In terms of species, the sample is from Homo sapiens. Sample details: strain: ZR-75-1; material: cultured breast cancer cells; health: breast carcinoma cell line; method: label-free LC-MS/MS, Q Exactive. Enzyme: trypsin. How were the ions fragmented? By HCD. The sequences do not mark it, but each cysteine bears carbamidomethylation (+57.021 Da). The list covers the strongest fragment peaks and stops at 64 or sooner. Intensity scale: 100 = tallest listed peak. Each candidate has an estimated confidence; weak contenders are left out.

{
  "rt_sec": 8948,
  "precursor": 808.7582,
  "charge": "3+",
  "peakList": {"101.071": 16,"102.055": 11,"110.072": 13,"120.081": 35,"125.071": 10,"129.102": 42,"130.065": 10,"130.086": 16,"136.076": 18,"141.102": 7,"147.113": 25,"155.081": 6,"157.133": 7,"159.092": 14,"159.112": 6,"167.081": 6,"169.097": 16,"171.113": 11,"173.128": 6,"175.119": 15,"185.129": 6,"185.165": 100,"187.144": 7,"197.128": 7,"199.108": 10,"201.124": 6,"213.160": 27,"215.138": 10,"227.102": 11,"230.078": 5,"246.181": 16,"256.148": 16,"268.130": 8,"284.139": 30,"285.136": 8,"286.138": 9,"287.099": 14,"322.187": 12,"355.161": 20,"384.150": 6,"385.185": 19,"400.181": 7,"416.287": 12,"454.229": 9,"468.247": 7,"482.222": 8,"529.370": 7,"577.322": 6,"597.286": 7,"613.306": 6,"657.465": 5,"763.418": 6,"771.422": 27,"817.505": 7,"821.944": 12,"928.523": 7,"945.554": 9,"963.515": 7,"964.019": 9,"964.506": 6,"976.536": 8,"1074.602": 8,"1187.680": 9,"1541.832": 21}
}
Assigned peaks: 147.113 y1+ +K | 246.181 y2+ +V | 416.287 y4+ +GI | 529.370 y5+ +L | 657.465 y6+ +K | 945.554 y8+ +QC | 1074.602 y9+ +E | 1187.680 y10+ +L | 1541.832 y13+ +PEQ | 771.422 y13++ | 821.944 y14++ +T | 963.515 y16++ +PW | 213.160 b2+ +VI | 129.102 y1-H2O+ | 130.086 y1-NH3+ | 928.523 y8-NH3+ | 482.222 b5-NH3+ | 185.165 a2+ | 286.138 internal-IGD | 287.099 internal-GDN | 355.161 internal-PEQ | 384.150 internal-GDNP | 385.185 internal-PWT | 400.181 internal-IGDN | 468.247 internal-PEQL | 597.286 internal-PEQLE | 101.071 immonium Q | 102.055 immonium E | 159.092 immonium W | 964.019 y16++ isotope
First choice: VIGDNPWTPEQLEQCKLGIVK, probability 99%
PTMs: only the fixed ones
Chemical formula: C108H174N28O33S
Monoisotopic mass: 2423.2519 Da
Mass error: +0.4 ppm
Backbone bonds with an ion: 12 of 20
Protein match: Proteasome adapter and scaffold protein ECM29 (ECPAS, Q5VYK3)
Location: 229-249
Species: Homo sapiens
Order taken from the database: V1-I2, G3-N5, P6-W7, P9-Q11, Q14-C15, G18-I19